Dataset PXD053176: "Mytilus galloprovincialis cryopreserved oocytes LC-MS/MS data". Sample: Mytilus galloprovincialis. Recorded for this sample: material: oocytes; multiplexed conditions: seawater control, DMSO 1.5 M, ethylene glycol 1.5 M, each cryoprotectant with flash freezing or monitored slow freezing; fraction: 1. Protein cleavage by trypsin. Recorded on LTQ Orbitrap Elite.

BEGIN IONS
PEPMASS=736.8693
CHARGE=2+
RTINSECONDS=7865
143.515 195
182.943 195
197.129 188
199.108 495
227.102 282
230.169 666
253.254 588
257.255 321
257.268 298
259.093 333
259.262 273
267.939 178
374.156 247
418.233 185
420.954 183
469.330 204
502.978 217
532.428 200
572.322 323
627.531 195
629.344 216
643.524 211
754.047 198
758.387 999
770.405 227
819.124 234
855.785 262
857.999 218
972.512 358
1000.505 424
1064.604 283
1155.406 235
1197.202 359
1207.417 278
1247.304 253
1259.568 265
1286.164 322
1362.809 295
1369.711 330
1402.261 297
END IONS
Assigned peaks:
- 374.156: y3 +PEE
- 572.322: b3 +(+229.16)-IND
- 629.344: b4 +G
- 758.387: b5 +E
- 1000.505: b7 +LE
- 259.093: y2-18
- 972.512: a7
- 230.169: whole tag
Candidate peptides: {"(+229.16)-INDGELEVPEE": "firm"}
Modifications: a TMT 6/10/11-plex tag on the N-terminus | Formula: C60[13C]4H102N13[15N]O25 | Precursor mass error: -0.3 ppm | Cleavages seen: 5 of 10 | From protein: Large ribosomal subunit protein uL11 (MGAL_10B088256, A0A8B6CEW5) | Position in protein: 155-165 | Organism: Mytilus galloprovincialis | Observed mass: 1471.724 Da | Order taken from the database: I1-D3, L6-E7, P9-E11